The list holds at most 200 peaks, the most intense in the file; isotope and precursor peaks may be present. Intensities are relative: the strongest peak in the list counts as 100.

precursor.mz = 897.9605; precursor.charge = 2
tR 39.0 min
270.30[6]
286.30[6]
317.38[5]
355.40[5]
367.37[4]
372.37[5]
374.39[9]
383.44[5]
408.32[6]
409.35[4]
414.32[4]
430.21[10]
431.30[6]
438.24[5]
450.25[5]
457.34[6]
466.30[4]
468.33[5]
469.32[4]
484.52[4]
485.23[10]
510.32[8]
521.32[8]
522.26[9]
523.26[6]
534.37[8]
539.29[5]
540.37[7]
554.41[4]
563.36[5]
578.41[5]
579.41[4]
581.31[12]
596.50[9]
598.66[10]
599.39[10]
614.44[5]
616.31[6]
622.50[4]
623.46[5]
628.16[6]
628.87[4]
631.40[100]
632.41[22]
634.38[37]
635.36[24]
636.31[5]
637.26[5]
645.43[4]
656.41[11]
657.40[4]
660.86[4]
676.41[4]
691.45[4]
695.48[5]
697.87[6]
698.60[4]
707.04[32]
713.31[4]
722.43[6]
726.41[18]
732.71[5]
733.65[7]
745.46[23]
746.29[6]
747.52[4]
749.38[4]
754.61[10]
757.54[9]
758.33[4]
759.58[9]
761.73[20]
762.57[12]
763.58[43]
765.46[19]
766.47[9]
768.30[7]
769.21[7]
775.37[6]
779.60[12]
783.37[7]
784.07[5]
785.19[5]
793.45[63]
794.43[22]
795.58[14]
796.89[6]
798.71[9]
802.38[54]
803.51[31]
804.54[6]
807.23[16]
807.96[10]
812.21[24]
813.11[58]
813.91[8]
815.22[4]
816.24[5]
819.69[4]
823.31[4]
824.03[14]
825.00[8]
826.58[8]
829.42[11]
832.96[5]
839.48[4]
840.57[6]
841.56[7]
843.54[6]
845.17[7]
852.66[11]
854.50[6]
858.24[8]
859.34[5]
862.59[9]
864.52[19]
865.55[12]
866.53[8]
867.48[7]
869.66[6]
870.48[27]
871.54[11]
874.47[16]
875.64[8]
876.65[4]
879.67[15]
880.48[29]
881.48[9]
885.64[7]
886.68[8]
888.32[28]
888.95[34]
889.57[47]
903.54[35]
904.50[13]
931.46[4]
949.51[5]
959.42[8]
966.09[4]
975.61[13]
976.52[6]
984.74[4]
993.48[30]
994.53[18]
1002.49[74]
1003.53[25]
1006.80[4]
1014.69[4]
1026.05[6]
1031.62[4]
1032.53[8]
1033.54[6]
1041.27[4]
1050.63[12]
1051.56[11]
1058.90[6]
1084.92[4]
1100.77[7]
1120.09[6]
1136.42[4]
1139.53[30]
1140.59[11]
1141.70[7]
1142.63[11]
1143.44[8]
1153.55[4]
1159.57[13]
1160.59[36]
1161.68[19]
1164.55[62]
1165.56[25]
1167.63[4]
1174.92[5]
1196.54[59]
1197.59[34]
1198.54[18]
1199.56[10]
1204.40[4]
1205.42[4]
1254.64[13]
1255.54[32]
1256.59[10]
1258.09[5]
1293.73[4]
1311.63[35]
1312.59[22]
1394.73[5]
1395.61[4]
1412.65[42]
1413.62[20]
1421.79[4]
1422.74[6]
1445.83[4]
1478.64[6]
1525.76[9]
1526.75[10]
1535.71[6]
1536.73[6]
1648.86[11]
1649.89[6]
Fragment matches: 631.40 [y6], 1002.49 [y10], 793.45 [b8], 1164.55 [b12], 1196.54 [y12], 813.11 [y16 2+], 802.38 [y8], 763.58 [y15 2+], 1412.65 [y14], 903.54 [y9], 1311.63 [y13], 888.95 [precursor-H2O 2+], 1197.59 [y12 M+1], 707.04 [y14 2+], 803.51 [y8 M+1], 993.48 [b10], 1139.53 [y11], 1003.53 [y10 M+1], 1165.56 [b12 M+1], 745.46 [y7], 1312.59 [y13 M+1], 632.41 [y6 M+1], 794.43 [b8 M+1], 1413.62 [y14 M+1], 864.52 [a9], 765.46 [a8], 994.53 [b10 M+1], 874.47 [b9-H2O], 904.50 [y9 M+1], 975.61 [b10-H2O], 1050.63 [b11], 581.31 [b6-H2O], 656.41 [b7 or y13 2+], 1648.86 [b17], 1140.59 [y11 M+1], 599.39 [b6], 1526.75 [y15 M+1], 1525.76 [y15], 862.59 [y17 2+], 1032.53 [b11-H2O], 875.64 [b9-H2O M+1], 534.37 [y5], 746.29 [y7 M+1], 1649.89 [b17 M+1], 775.37 [b8-H2O], 976.52 [b10-H2O M+1], 1033.54 [b11-H2O M+1], 1536.73 [b16 M+1], 1478.64 [b15], 1535.71 [b16], 1394.73 [y14-H2O], 466.30 [b5-H2O]
Call: AVVITDGHVTGNPC[Carbamidomethyl]GGIK
Estimated probability: 0.99
Elemental formula: C76H127N23O25S | Theoretical neutral mass: 1793.9094 Da | Precursor mass error: -1.7 ppm | Bond coverage: 16 of 17 | Observed mass: 1793.906 Da | Specificity: one end was not made by the enzyme | Residues the ladder does not order: C14-G15

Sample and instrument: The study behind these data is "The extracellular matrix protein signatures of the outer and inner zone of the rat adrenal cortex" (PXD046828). The sample was taken from Rattus norvegicus. The study compares the extracellular matrix proteome of the outer fraction (capsule, subcapsular cells and zona glomerulosa) and the inner fraction (zona fasciculata/reticularis) of the rat adrenal cortex after decellularization. Samples from male and female rats (three pooled samples per sex and fraction, five animals each) were also compared by sex using label-free quantification. The sample: strain: Sprague-Dawley; extract: decellularized extracellular matrix; sex: female. Cleaved with trypsin. Mass spectrometer: LTQ Orbitrap Velos. Fragmentation method: CID. Fragment tolerance: 0.5 m/z.